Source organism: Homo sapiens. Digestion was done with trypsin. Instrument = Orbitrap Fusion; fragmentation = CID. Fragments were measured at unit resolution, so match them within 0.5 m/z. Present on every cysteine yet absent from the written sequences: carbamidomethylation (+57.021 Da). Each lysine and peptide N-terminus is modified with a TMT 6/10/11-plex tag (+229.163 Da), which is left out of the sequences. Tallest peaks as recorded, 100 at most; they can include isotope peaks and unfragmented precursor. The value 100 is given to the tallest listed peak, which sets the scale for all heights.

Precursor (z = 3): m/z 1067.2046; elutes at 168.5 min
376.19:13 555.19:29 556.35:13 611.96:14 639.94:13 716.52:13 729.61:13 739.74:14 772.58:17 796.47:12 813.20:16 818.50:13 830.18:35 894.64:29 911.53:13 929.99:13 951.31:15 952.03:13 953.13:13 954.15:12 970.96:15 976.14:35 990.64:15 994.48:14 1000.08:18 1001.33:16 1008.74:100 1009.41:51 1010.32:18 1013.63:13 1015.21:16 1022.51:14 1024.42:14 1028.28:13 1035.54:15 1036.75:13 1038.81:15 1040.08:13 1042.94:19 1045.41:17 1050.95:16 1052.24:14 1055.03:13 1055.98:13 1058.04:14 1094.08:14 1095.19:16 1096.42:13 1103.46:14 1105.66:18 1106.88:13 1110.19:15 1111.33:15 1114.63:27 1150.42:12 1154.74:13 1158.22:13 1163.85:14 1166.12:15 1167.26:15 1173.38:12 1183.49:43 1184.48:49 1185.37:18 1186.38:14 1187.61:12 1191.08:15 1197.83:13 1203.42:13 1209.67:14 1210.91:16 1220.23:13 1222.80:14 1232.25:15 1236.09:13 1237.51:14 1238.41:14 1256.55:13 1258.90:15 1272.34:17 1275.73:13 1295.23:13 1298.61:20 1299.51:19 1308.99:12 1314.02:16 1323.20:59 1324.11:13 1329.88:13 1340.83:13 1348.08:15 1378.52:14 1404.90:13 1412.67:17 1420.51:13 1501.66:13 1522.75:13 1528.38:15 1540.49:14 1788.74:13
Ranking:
  RLDDYLNTPLLDEIDPDSAEEPPVSR picked at isotope +1 - about even
  RLDDYLN[Deamidated]TPLLDEIDPDSAEEPPVSR - less likely
Peak identities for the leading candidate: 555.19 y5 | 813.20 y7 | 1183.49 y11 | 1298.61 y12 | 1540.49 y14 | 772.58 b11++ | 830.18 b12++ | 894.64 b13++ | 951.31 b14++ | 1008.74 b15++ | 1114.63 b17++ | 1158.22 b18++ | 1412.67 b10-H2O | 1184.48 b19-H2O++ | 556.35 y5 iso1 | 1299.51 y12 iso1